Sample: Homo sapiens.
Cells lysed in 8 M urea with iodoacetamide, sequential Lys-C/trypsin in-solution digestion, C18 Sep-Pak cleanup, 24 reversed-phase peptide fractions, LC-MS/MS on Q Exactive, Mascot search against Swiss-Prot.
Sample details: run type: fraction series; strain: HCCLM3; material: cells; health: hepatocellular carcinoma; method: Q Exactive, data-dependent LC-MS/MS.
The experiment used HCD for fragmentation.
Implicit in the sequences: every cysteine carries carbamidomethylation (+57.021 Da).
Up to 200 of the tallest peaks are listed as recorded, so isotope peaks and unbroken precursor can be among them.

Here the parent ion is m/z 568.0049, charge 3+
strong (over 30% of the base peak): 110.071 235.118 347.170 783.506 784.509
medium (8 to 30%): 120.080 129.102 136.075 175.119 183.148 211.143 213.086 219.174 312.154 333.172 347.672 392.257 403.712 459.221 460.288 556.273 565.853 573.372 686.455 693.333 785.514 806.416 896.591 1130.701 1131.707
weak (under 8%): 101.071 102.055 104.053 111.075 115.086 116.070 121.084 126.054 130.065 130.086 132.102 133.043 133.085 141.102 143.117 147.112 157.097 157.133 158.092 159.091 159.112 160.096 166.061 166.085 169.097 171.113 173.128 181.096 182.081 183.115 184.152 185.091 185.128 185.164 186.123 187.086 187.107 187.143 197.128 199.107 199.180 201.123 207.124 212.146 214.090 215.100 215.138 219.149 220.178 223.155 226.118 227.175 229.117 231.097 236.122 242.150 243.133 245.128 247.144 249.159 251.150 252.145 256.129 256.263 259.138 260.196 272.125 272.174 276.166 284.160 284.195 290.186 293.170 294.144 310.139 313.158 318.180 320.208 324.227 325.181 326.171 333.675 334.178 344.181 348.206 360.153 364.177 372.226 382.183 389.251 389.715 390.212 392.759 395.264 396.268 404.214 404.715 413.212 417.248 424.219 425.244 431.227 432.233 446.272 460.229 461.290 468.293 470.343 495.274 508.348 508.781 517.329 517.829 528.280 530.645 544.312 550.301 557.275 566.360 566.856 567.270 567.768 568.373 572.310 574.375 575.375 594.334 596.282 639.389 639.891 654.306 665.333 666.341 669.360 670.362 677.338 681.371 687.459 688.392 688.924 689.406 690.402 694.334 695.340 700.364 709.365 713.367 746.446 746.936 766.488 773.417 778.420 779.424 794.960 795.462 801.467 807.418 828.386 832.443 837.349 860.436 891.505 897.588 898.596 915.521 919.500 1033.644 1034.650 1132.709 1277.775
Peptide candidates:
1. IPDVFPHLPLIAITR - 99%
PTMs: none; Chemical formula: C82H132N20O19; Precursor error: -2.9 ppm; Matched intensity: 69%; Protein match: Lon protease homolog, mitochondrial (LONP1, P36776); Position in protein: 117-131; Protein's organism: Homo sapiens; Precursor neutral mass: 1700.993 Da; Residues the ladder does not order: none
Marked peaks:
- 110.071: immonium H
- 111.075: immonium H 13C
- 120.080: immonium F
- 121.084: immonium F 13C
- 157.133: internal-IA-CO
- 158.092: y1-NH3
- 175.119: y1
- 183.148: a2
- 184.152: a2 13C
- 185.091: internal-PD-CO
- 185.128: internal-IA
- 186.123: y3-H2O++
- 187.107: internal-DV-CO
- 187.143: internal-IT-CO
- 197.128: internal-IT-H2O
- 199.180: internal-LI-CO
- 207.124: internal-PH-CO
- 211.143: b2
- 212.146: b2 13C
- 213.086: internal-PD
- 214.090: internal-PD 13C
- 215.100: internal-DV
- 215.138: internal-IT
- 219.149: internal-VF-CO
- 223.155: internal-HL-CO
- 227.175: internal-LI
- 235.118: internal-PH
- 236.122: internal-PH 13C
- 245.128: internal-FP
- 247.144: internal-VF
- 251.150: internal-HL
- 259.138: y2-NH3
- 276.166: y2
- 312.154: internal-PDV
- 313.158: internal-PDV 13C
- 324.227: internal-LPL
- 326.171: b3
- 372.226: y3-NH3
- 382.183: internal-FPH
- 389.251: y3
- 392.257: y7++
- 392.759: y7++ 13C
- 395.264: internal-PLIA
- 396.268: internal-PLIA 13C
- 403.712: b7++
- 404.214: b7++ 13C
- 404.715: b7++ 13C2
- 459.221: internal-PDVF
- 460.229: internal-PDVF 13C
- 460.288: y4
- 461.290: y4 13C
- 495.274: internal-FPHL
- 508.348: internal-PLIAI
- 508.781: b9++
- 517.329: y9++
- 517.829: y9++ 13C
- 544.312: a5
- 556.273: internal-PDVFP
- 557.275: internal-PDVFP 13C
- 565.853: y10++
- 566.360: y10++ 13C
- 566.856: y10++ 13C2
- 572.310: b5
- 573.372: y5
- 574.375: y5 13C
- 575.375: y5 13C2
- 639.389: y11++
- 639.891: y11++ 13C
- 669.360: b6
- 670.362: b6 13C
- 686.455: y6
- 687.459: y6 13C
- 688.924: y12++
- 693.333: internal-PDVFPH
- 694.334: internal-PDVFPH 13C
- 695.340: internal-PDVFPH 13C2
- 766.488: y7-NH3
- 778.420: a7
- 779.424: a7 13C
- 783.506: y7
- 784.509: y7 13C
- 785.514: y7 13C2
- 794.960: y14++
- 795.462: y14++ 13C
- 806.416: b7
- 807.418: b7 13C
- 891.505: a8
- 896.591: y8
- 897.588: y8 13C
- 898.596: y8 13C2
- 919.500: b8
- 1033.644: y9
- 1034.650: y9 13C
- 1130.701: y10
- 1131.707: y10 13C
- 1132.709: y10 13C2
- 1277.775: y11